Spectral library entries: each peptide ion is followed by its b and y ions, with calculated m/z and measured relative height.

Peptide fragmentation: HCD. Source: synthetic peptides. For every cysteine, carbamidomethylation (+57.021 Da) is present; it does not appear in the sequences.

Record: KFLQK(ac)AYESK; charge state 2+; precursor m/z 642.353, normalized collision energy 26
pic 147.113 / 20 y_1
pic 234.145 / 100 y_2
pic 276.171 / 22 b_2
pic 344.213 / 2 b_5++
pic 363.187 / 17 y_3
pic 379.732 / 3 b_6++
pic 389.255 / 14 b_3
pic 448.230 / 2 y_7++
pic 461.263 / 2 b_7++
pic 504.772 / 7 y_8++
pic 517.313 / 4 b_4
pic 525.785 / 3 b_8++
pic 526.251 / 21 y_4
pic 569.301 / 3 b_9++
pic 578.306 / 11 y_9++
pic 597.288 / 27 y_5
pic 687.419 / 12 b_5
pic 758.456 / 18 b_6
pic 767.393 / 28 y_6
pic 895.452 / 30 y_7
pic 921.519 / 18 b_7
pic 1008.536 / 68 y_8
pic 1050.562 / 59 b_8
pic 1137.594 / 17 b_9
pic 1155.604 / 68 y_9

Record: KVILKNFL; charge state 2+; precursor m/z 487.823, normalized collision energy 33
pic 132.102 / 14 y_1
pic 228.171 / 32 b_2
pic 279.170 / 32 y_2
pic 341.255 / 23 b_3
pic 393.213 / 18 y_3
pic 422.276 / 18 b_7++
pic 454.339 / 41 b_4
pic 521.308 / 100 y_4
pic 582.434 / 14 b_5
pic 634.392 / 73 y_5
pic 696.477 / 9 b_6
pic 747.476 / 95 y_6
pic 846.545 / 36 y_7

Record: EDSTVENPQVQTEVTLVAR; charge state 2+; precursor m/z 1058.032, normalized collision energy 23
pic 175.119 / 7 y_1
pic 246.156 / 25 y_2
pic 345.224 / 18 y_3
pic 433.157 / 4 b_4
pic 458.309 / 7 y_4
pic 532.225 / 17 b_5
pic 559.356 / 17 y_5
pic 658.425 / 8 y_6
pic 661.268 / 18 b_6
pic 670.880 / 12 y_12++
pic 727.902 / 11 y_13++
pic 775.310 / 37 b_7
pic 787.467 / 6 y_7
pic 792.423 / 4 y_14++
pic 841.957 / 8 y_15++
pic 872.363 / 3 b_8
pic 888.515 / 19 y_8
pic 892.481 / 4 y_16++
pic 935.997 / 6 y_17++
pic 1000.422 / 4 b_9
pic 1016.573 / 44 y_9
pic 1099.490 / 15 b_10
pic 1115.642 / 15 y_10
pic 1227.549 / 4 b_11
pic 1243.700 / 5 y_11
pic 1328.596 / 1 b_12
pic 1340.753 / 100 y_12
pic 1454.796 / 25 y_13
pic 1556.708 / 4 b_14
pic 1583.839 / 19 y_14
pic 1657.755 / 1 b_15

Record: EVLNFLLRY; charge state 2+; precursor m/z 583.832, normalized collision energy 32
pic 182.081 / 4 y_1
pic 229.118 / 58 b_2
pic 338.182 / 32 y_2
pic 342.202 / 6 b_3
pic 356.213 / 2 y_5++
pic 451.266 / 61 y_3
pic 456.245 / 3 b_4
pic 469.777 / 1 y_7++
pic 564.350 / 69 y_4
pic 603.314 / 2 b_5
pic 711.419 / 75 y_5
pic 825.462 / 100 y_6
pic 938.546 / 89 y_7
pic 1037.614 / 2 y_8

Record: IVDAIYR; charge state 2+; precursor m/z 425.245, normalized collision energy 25
pic 175.119 / 3 y_1
pic 213.160 / 17 b_2
pic 328.187 / 3 b_3
pic 338.182 / 3 y_2
pic 399.224 / 1 b_4
pic 451.266 / 5 y_3
pic 522.303 / 13 y_4
pic 637.330 / 100 y_5
pic 736.399 / 21 y_6

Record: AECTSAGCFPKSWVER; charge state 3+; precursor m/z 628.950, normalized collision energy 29
pic 175.119 / 15 y_1
pic 201.087 / 36 b_2
pic 304.162 / 3 y_2
pic 361.118 / 13 b_3
pic 402.722 / 2 y_6++
pic 403.230 / 5 y_3
pic 451.248 / 8 y_7++
pic 462.165 / 1 b_4
pic 524.782 / 7 y_8++
pic 589.309 / 6 y_4
pic 604.798 / 7 y_9++
pic 633.308 / 44 y_10++
pic 668.827 / 42 y_11++
pic 676.341 / 13 y_5
pic 712.343 / 100 y_12++
pic 762.867 / 87 y_13++
pic 804.436 / 3 y_6
pic 842.882 / 77 y_14++
pic 901.489 / 37 y_7
pic 907.403 / 2 y_15++
pic 1048.557 / 9 y_8
pic 1208.588 / 3 y_9
pic 1265.609 / 7 y_10
pic 1336.647 / 2 y_11
pic 1423.679 / 3 y_12

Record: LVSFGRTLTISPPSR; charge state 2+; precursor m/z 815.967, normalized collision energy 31
pic 175.119 / 93 y_1
pic 213.160 / 42 b_2
pic 300.192 / 19 b_3
pic 359.204 / 16 y_3
pic 456.257 / 100 y_4
pic 543.289 / 67 y_5
pic 656.373 / 26 y_6
pic 660.383 / 22 b_6
pic 709.891 / 19 y_13++
pic 757.420 / 48 y_7
pic 759.425 / 18 y_14++
pic 761.430 / 8 b_7
pic 870.504 / 28 y_8
pic 874.515 / 11 b_8
pic 971.552 / 63 y_9
pic 1088.646 / 32 b_10
pic 1175.678 / 88 b_11
pic 1456.816 / 16 b_14

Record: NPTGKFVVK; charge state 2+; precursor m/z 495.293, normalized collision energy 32
pic 147.113 / 28 y_1
pic 212.103 / 14 b_2
pic 246.181 / 13 y_2
pic 313.151 / 3 b_3
pic 345.250 / 3 y_3
pic 389.745 / 12 y_7++
pic 438.271 / 100 y_8++
pic 492.318 / 11 y_4
pic 620.413 / 4 y_5
pic 645.336 / 2 b_6
pic 677.434 / 32 y_6
pic 744.404 / 10 b_7
pic 778.482 / 33 y_7
pic 843.472 / 5 b_8
pic 875.535 / 12 y_8

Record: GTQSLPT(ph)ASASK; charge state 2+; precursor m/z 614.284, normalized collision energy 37
pic 147.113 / 77 y_1
pic 159.076 / 52 b_2
pic 234.145 / 100 y_2
pic 287.135 / 26 b_3
pic 305.182 / 45 y_3
pic 371.163 / 55 y_7++
pic 374.167 / 65 b_4
pic 392.214 / 99 y_4
pic 463.251 / 75 y_5
pic 741.318 / 82 y_7
pic 854.402 / 25 y_8
pic 941.434 / 33 y_9

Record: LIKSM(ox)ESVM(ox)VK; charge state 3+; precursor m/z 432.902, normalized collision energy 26
pic 147.113 / 5 y_1
pic 227.175 / 7 b_2
pic 246.181 / 2 y_2
pic 393.217 / 5 y_3
pic 492.285 / 13 y_4
pic 535.765 / 100 y_9++
pic 579.317 / 7 y_5
pic 592.307 / 96 y_10++
pic 708.360 / 17 y_6
pic 855.395 / 2 y_7
pic 942.427 / 15 y_8

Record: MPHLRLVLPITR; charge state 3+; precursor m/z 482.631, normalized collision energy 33
pic 175.119 / 9 y_1
pic 229.101 / 2 b_2
pic 243.655 / 18 y_4++
pic 276.167 / 4 y_2
pic 300.197 / 2 y_5++
pic 318.176 / 2 b_5++
pic 366.159 / 2 b_3
pic 374.718 / 4 b_6++
pic 389.251 / 6 y_3
pic 424.252 / 5 b_7++
pic 480.794 / 2 b_8++
pic 484.324 / 5 y_8++
pic 486.303 / 61 y_4
pic 540.866 / 37 y_9++
pic 599.388 / 11 y_5
pic 609.396 / 75 y_10++
pic 657.922 / 100 y_11++
pic 698.456 / 3 y_6
pic 748.429 / 2 b_6
pic 811.540 / 4 y_7
pic 847.497 / 3 b_7
pic 960.581 / 2 b_8

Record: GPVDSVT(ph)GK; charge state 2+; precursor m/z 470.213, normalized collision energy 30
pic 147.113 / 37 y_1
pic 155.081 / 100 b_2
pic 204.134 / 12 y_2
pic 254.150 / 18 b_3
pic 369.177 / 10 b_4
pic 385.148 / 21 y_3
pic 441.702 / 9 y_8++
pic 571.249 / 12 y_5
pic 686.276 / 52 y_6
pic 785.344 / 31 y_7

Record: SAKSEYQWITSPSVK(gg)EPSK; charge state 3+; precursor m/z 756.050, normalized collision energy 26
pic 147.113 / 4 y_1
pic 159.076 / 3 b_2
pic 234.145 / 2 y_2
pic 287.171 / 4 b_3
pic 331.198 / 17 y_3
pic 374.203 / 2 b_4
pic 397.688 / 8 b_7++
pic 401.227 / 2 y_6++
pic 460.240 / 7 y_4
pic 490.727 / 30 b_8++
pic 493.269 / 76 y_8++
pic 503.246 / 4 b_5
pic 536.785 / 21 y_9++
pic 547.269 / 10 b_9++
pic 587.309 / 13 y_10++
pic 597.793 / 17 b_10++
pic 641.309 / 2 b_11++
pic 643.851 / 4 y_11++
pic 666.309 / 10 b_6
pic 702.378 / 18 y_5
pic 736.891 / 3 y_12++
pic 794.368 / 53 b_7
pic 801.446 / 7 y_6
pic 882.452 / 2 y_14++
pic 888.479 / 16 y_7
pic 968.476 / 5 b_16++
pic 980.447 / 56 b_8
pic 985.531 / 100 y_8
pic 990.489 / 4 y_16++
pic 1054.537 / 4 y_17++
pic 1072.563 / 37 y_9
pic 1093.531 / 20 b_9
pic 1173.611 / 75 y_10
pic 1194.579 / 7 b_10
pic 1281.611 / 7 b_11
pic 1286.695 / 9 y_11
pic 1472.774 / 2 y_12